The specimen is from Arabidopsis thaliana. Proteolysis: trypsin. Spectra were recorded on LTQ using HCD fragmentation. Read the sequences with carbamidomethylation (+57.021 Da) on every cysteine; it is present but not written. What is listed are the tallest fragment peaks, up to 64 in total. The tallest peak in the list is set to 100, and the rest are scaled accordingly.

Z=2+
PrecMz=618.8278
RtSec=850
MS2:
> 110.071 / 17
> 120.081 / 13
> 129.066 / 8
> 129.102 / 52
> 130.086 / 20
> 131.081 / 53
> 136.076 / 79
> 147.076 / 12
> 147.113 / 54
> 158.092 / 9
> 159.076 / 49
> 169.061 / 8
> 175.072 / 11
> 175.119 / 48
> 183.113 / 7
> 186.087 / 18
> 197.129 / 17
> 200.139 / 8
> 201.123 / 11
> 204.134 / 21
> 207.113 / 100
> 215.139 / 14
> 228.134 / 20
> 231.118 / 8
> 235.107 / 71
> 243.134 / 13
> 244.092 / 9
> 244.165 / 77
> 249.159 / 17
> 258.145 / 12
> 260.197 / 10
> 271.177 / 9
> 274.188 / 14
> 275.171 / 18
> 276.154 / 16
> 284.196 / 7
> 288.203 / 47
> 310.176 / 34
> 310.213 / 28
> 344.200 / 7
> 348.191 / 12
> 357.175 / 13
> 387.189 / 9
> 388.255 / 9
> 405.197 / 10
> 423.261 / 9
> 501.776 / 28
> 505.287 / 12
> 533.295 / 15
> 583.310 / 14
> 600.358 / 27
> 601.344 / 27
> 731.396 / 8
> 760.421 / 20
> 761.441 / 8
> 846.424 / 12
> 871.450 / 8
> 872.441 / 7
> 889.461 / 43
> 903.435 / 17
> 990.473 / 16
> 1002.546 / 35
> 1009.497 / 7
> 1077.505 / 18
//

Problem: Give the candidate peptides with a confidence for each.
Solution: AYIENIKEEK (99%)

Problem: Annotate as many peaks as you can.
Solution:
y1-18	129.102
y1-17	130.086
imm(Y)	136.076
y1	147.113
a2	207.113
b2	235.107
y2-18	258.145
y2	276.154
b3	348.191
internal IEN	357.175
y3-18	387.189
y3	405.197
y8^2	501.776
y4	533.295
y9^2	583.310
y6	760.421
y7-18	871.450
y7-17	872.441
y7	889.461
y8	1002.546
Further peaks fit a co-eluting peptide: SASSGDDLNEIK, charge 2, m/z 618.29; its peaks: b2 159.076, y2 260.197, y6 731.396, y7 846.424, y8 903.435, y9 990.473, y10 1077.505